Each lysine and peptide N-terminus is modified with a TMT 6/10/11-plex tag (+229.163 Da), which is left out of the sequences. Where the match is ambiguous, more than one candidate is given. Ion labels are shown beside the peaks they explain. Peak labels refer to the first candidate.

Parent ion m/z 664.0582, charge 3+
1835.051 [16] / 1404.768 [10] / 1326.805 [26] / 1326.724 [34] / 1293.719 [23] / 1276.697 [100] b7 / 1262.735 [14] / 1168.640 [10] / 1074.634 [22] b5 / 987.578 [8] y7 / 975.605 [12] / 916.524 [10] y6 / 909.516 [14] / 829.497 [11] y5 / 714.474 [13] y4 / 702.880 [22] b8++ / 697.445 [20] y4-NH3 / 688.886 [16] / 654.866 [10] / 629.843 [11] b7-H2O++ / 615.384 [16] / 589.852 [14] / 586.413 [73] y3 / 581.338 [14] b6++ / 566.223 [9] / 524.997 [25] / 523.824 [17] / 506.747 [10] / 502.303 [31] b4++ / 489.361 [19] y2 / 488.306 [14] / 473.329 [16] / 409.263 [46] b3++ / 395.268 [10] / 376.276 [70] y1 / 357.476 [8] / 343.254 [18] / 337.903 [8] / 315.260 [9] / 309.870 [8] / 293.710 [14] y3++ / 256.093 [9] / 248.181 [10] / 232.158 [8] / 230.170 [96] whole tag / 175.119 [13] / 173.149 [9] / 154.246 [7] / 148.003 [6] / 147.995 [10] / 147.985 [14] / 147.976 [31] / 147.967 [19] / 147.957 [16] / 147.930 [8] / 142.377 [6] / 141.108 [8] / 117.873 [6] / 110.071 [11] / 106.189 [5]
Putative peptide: KTEWASDQPLK (0.99)
PTMs: only the fixed ones; Chemical formula: C82[13C]12H151N18[15N]3O25; Cleavages seen: 8 of 10; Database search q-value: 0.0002

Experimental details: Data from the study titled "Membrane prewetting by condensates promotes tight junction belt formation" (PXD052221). The sample is from Canis lupus familiaris. Conditions of this sample: strain: MDCK-II. Protein digestion was performed with trypsin. Instrument = Orbitrap Fusion Lumos.